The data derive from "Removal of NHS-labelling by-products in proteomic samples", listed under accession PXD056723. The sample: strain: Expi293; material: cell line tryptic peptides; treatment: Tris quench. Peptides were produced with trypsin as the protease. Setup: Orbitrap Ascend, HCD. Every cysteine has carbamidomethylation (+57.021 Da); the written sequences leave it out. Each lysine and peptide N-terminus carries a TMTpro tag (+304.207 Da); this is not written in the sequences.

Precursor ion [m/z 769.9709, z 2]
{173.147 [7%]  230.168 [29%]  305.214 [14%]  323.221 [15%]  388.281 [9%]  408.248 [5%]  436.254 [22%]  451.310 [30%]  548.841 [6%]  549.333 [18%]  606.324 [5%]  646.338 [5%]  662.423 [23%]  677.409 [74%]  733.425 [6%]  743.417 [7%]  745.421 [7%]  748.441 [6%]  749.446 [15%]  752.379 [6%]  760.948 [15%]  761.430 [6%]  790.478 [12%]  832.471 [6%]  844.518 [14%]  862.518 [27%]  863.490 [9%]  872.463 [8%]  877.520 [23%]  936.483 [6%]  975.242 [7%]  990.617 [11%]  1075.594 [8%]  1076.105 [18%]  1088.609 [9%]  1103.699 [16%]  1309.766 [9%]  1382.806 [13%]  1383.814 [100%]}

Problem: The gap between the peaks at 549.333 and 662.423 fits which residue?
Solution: The spacing of 113.090 matches leucine or isoleucine (L/I), whose residue mass is 113.084.

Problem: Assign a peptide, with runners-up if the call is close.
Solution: MLLSLPEK
Confidence: 99%

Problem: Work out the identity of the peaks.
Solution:
- 451.31: y1
- 677.41: y3
- 877.52: y5
- 990.62: y6
- 1103.70: y7
- 436.25: b1
- 549.33: b2
- 662.42: b3
- 749.45: b4
- 862.52: b5
- 1088.61: b7
- 844.52: b5-H2O
- 305.21: intact tag

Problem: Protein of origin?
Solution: Cell cycle and apoptosis regulator protein 2 (CCAR2, Q8N163, Homo sapiens), residues 559 to 566.